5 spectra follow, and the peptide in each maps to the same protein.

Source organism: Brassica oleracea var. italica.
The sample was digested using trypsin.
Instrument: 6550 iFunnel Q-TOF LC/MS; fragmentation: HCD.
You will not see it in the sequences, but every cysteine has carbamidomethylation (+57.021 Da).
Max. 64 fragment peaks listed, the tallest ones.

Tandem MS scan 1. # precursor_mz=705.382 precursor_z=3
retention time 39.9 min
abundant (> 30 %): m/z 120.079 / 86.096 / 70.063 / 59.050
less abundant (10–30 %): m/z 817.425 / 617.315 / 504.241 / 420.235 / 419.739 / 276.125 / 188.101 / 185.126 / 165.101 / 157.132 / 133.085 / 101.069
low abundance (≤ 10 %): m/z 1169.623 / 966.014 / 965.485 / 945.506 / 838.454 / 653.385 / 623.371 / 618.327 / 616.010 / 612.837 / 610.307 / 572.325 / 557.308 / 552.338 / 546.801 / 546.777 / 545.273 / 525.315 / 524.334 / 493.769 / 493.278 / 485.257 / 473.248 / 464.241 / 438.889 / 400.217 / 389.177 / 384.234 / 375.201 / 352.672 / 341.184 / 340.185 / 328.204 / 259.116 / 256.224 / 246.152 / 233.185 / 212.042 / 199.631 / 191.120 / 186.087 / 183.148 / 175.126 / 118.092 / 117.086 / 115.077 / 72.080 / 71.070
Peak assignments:
246.152: y2+
375.201: y3+
188.101: y3++
504.241: y4+
617.315: y5+
352.672: y6++
817.425: y7+
945.506: y8+
473.248: y8++
546.777: y9++
185.126: b2+
623.371: b6+
1169.623: b11+
400.217: y7-H2O++
464.241: y8-H2O++
157.132: a2+
340.185: internal-PLE
70.063: Imm-P
72.080: Imm-V
86.096: Imm-L/I
101.069: Imm-Q
120.079: Imm-F
Proposed peptide: ALPLEVLTNAFQISLEEAR
Certainty: 0.99

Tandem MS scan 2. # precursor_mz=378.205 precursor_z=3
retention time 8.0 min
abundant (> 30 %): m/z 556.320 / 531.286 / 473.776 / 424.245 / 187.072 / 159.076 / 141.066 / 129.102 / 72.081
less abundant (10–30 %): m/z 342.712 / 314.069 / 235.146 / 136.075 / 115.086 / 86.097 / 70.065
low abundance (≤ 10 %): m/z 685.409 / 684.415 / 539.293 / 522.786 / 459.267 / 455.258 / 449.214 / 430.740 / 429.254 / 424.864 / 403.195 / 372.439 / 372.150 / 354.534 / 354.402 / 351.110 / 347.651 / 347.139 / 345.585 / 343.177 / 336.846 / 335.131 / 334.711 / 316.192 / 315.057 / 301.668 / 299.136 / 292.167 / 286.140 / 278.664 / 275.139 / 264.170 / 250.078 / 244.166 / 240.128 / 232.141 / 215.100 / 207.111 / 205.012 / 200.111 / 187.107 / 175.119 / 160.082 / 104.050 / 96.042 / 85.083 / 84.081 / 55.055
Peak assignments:
175.119: y1+
232.141: y2+
459.267: y4+
556.320: y5+
278.664: y5++
684.415: y6+
342.712: y6++
424.245: y7++
473.776: y8++
531.286: y9++
187.072: b2+
286.140: b3+
539.293: y5-NH3+
159.076: a2+
264.170: internal-YK-CO
292.167: internal-YK
70.065: Imm-P
72.081: Imm-V
84.081: Imm-K-NH3
86.097: Imm-L/I
136.075: Imm-Y
Proposed peptide: ADVYKPNLGR
Certainty: 0.99

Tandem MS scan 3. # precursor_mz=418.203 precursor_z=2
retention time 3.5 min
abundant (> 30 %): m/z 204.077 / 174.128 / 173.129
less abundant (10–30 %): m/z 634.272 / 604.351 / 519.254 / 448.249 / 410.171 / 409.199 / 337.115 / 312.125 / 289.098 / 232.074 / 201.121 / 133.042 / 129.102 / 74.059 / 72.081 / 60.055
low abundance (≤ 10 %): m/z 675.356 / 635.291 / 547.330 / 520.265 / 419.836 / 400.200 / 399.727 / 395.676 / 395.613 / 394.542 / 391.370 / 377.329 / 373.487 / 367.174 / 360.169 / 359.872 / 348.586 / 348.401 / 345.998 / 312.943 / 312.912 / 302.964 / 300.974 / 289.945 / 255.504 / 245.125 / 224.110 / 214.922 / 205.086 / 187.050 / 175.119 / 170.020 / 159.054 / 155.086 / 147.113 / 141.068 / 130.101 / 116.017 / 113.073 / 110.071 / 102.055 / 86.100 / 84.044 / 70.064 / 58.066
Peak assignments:
175.119: y1+
448.249: y4+
547.330: y5+
604.351: y6+
232.074: b2+
289.098: b3+
245.125: y2-NH3+
133.042: a1+
204.077: a2+
409.199: p-H2O++
72.081: Imm-V
Proposed peptide: CAGVSVSR
Certainty: 0.90

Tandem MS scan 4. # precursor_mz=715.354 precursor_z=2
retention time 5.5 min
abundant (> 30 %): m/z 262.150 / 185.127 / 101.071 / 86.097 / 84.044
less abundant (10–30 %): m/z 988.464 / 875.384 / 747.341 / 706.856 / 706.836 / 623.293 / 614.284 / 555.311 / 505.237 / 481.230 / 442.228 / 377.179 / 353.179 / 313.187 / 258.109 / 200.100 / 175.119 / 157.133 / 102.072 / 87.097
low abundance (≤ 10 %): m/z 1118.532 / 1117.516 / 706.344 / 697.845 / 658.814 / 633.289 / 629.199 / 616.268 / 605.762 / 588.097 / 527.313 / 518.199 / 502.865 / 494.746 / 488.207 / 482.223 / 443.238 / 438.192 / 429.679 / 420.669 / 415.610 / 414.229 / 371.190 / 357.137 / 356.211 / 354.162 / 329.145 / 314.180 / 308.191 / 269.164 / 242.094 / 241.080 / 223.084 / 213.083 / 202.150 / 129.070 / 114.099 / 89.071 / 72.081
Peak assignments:
175.119: y1+
262.150: y2+
377.179: y3+
505.237: y4+
633.289: y5+
747.341: y6+
875.384: y7+
988.464: y8+
494.746: y8++
1117.516: y9+
623.293: y10++
658.814: y11++
185.127: b2+
313.187: b3+
442.228: b4+
555.311: b5+
488.207: y4-NH3+
616.268: y5-NH3+
614.284: y10-H2O++
157.133: a2+
527.313: a5+
706.344: p-H2O++
706.836: p-NH3++
200.100: internal-AQ
258.109: internal-QE
329.145: internal-AQE
353.179: internal-QEL-H2O
371.190: internal-QEL
84.044: Imm-E-H2O
86.097: Imm-L/I
101.071: Imm-Q
Proposed peptide: LAQELQNQQDSR
Certainty: 0.90

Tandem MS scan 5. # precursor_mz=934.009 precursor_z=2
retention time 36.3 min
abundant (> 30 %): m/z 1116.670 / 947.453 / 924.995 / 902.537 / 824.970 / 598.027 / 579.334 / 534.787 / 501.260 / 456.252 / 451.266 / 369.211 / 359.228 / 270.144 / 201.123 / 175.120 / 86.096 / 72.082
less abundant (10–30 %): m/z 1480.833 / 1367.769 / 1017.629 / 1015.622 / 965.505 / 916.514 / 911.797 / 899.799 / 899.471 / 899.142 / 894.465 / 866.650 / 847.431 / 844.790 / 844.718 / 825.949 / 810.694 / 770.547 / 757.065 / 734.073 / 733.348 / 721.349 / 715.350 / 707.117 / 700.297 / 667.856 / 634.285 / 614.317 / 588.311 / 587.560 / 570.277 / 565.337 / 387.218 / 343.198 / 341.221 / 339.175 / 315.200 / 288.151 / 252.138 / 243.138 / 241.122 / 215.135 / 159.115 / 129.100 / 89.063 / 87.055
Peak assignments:
175.120: y1+
451.266: y3+
579.334: y4+
902.537: y7+
1015.622: y8+
1116.670: y9+
1480.833: y12+
201.123: b2+
288.151: b3+
387.218: b4+
501.260: b5+
965.505: b9+
824.970: y14-H2O++
270.144: b3-H2O+
369.211: b4-H2O+
570.277: b6-H2O+
733.348: b7-H2O+
359.228: a4+
924.995: p-H2O++
72.082: Imm-V
86.096: Imm-L/I
87.055: Imm-N
Proposed peptide: VTSVNSYTLPILQYIR
Certainty: 0.99

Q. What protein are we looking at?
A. 11S globulin (BOLC1T01059H, A0A3P6F8X0).

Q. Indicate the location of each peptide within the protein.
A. CAGVSVSR (70-77), LAQELQNQQDSR (250-261), ADVYKPNLGR (321-330), VTSVNSYTLPILQYIR (331-346), ALPLEVLTNAFQISLEEAR (444-462).

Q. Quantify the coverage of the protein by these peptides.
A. 65/490 residues (13%).